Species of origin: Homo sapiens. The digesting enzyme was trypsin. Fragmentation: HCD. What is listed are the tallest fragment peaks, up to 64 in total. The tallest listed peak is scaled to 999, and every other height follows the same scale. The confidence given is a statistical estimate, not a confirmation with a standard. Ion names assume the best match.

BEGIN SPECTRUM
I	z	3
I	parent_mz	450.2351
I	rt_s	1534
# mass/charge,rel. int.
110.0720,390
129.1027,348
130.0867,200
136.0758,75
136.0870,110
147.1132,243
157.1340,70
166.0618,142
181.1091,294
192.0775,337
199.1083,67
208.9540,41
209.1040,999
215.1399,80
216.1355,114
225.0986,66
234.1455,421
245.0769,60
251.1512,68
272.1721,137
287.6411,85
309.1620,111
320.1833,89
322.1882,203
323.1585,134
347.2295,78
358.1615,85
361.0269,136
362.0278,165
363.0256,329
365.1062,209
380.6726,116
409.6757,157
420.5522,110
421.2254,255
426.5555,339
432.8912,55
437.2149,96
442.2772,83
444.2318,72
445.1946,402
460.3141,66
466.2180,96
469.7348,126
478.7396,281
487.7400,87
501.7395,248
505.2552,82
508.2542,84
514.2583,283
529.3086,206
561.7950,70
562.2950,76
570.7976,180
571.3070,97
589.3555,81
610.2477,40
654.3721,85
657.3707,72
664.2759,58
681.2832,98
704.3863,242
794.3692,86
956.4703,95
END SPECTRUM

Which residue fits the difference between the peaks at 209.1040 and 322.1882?
The distance between the peaks is 113.0842, which fits the residue mass of leucine or isoleucine (L/I), 113.0841.

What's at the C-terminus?
K, lysine.

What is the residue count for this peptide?
Residue count: 12.

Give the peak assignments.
{"y_1 +K": 147.1132, "y_2 +S": 234.1455, "y_3 +I": 347.2295, "y_4 +L": 460.3141, "y_5 +E": 589.3555, "y_6 +D": 704.3863, "y_7^2+ +H": 421.2254, "y_8 +N[+0.9840]": 956.4703, "y_8^2+": 478.7396, "y_9^2+ +A": 514.2583, "y_10^2+ +L": 570.7976, "y_11^3+ +H": 426.5555, "b_2 +AH": 209.1040, "b_3 +L": 322.1882, "b_5 +AN[+0.9840]": 508.2542, "b_6^2+ +H": 323.1585, "b_7^2+ +D": 380.6726, "b_8^2+ +E": 445.1946, "b_9^2+ +L": 501.7395, "y_1-H2O": 129.1027, "y_1-NH3": 130.0867, "y_2-H2O": 216.1355, "y_8-H2O^2+": 469.7348, "y_9-H2O^2+": 505.2552, "y_10-H2O^2+": 561.7950, "a_2": 181.1091, "parent-H2O^3+": 444.2318, "internal DE": 245.0769, "internal HL": 251.1512, "internal DEL": 358.1615, "internal HLAN[+0.9840]": 437.2149, "immonium H": 110.0720, "y_10-H2O^2+ M+1": 562.2950}

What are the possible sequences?
AHLAN[+0.9840]HDELISK
Confidence: near certain
Lower-ranked matches: none